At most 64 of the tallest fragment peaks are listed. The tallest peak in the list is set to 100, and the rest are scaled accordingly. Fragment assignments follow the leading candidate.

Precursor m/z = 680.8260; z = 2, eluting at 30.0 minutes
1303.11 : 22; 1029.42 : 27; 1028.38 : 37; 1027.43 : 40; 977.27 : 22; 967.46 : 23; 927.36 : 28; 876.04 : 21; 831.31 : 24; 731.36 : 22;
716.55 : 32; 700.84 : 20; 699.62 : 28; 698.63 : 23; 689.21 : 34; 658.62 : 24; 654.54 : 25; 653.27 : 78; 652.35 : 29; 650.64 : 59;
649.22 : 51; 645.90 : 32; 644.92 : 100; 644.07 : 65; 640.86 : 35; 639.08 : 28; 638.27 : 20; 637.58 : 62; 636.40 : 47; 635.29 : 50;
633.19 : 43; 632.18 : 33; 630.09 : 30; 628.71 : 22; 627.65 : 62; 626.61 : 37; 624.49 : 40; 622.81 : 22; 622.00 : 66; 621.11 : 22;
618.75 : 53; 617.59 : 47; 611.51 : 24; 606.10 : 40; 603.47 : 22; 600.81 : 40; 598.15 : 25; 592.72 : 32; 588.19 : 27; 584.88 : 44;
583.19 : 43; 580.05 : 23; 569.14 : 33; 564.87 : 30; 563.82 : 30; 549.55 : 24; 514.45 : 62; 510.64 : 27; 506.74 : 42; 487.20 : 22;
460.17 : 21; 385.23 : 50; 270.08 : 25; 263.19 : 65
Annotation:
* 385.23 = y3
* 644.07 = y6
* 731.36 = y7
* 1027.43 = y10
* 514.45 = y10²⁺
* 263.19 = b2
* 630.09 = b6
* 270.08 = y2-H2O
Candidate: M[+15.9949]DAPAQSSATPLR (probable)
Mods: oxidation on M1 | Chemical formula: C55H93N17O21S | Monoisotopic mass: 1359.6453 Da | Explained intensity: 15% | Neutral mass: 1359.637 Da | Residues the ladder does not order: M1-D2, P4-Q6, S8-T10, P11-R13

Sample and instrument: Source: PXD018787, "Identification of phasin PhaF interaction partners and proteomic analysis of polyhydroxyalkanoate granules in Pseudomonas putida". Taxonomy: Pseudomonas putida KT2440. Experimental condition: strain: KT2440; material: PHA granules; medium: M63 nitrogen-limited minimal medium with 15 mM sodium octanoate; time: 24 hours; extract: glycerol gradient granule isolation. The enzyme used for digestion was trypsin. The measurements used LTQ Orbitrap Velos as the mass spectrometer and CID for fragmentation. Fragment masses are of low resolution, good to about 0.5 m/z.